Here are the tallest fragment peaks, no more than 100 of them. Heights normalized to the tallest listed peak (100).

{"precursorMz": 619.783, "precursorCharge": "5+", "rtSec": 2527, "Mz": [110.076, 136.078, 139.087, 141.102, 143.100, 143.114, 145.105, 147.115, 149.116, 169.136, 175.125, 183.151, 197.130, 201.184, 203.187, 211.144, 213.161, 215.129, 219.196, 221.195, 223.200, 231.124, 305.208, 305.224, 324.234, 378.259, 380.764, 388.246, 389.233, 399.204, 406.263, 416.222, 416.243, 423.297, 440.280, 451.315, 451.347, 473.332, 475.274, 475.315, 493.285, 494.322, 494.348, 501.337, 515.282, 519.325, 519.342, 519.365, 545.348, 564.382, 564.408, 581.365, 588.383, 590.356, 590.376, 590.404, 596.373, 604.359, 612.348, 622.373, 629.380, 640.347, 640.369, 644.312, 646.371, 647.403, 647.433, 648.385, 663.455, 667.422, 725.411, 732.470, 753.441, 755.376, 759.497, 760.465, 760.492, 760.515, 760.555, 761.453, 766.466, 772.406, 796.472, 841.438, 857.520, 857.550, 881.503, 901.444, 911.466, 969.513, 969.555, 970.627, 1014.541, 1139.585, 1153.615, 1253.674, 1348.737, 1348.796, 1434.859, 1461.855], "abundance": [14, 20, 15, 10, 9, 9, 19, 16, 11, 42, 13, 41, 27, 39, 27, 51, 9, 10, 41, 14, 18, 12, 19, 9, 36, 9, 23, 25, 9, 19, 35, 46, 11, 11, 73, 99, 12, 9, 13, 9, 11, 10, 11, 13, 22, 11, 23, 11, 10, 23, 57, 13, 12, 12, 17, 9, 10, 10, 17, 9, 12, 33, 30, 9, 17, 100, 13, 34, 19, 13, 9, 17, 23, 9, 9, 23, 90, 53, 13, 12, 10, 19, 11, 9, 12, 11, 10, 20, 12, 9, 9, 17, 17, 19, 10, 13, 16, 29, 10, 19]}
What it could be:
1) [+304.2054]-TLAGLPLLVAYK[+304.2054]EDEIPVLK[+304.2054], probability 0.99
Mods: an iTRAQ 8-plex tag on the N-terminus, an iTRAQ 8-plex tag on K12 and an iTRAQ 8-plex tag on K20; Chemical formula: C124[13C]21H244N31[15N]3O38; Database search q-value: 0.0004; Source protein: Eukaryotic translation initiation factor 5B (EIF5B, A0ABI7W3M4); Position in protein: 940-959; Species: Felis catus; Stretches of unproven order: L8-I16, P17-V18
Peak labels:
ion	m/z
y1	451.32
y2	564.41
y4	760.52
y4(2+)	380.76
b1	406.26
b2	519.34
b3	590.38
b4	647.40
b5	760.49
b6	857.55
b7	970.63
b2-18	501.34
b4-18	629.38
a1	378.26
int(PLLV)	423.30
int(YK[+304.2054]E)	725.41
immonium Y	136.08

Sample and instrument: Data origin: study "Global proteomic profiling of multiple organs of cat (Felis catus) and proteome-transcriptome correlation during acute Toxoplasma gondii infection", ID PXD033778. Organism(s): Felis catus. Recorded for this sample: time: 7 days post-infection. Protease: trypsin. Spectrometer: TripleTOF 5600.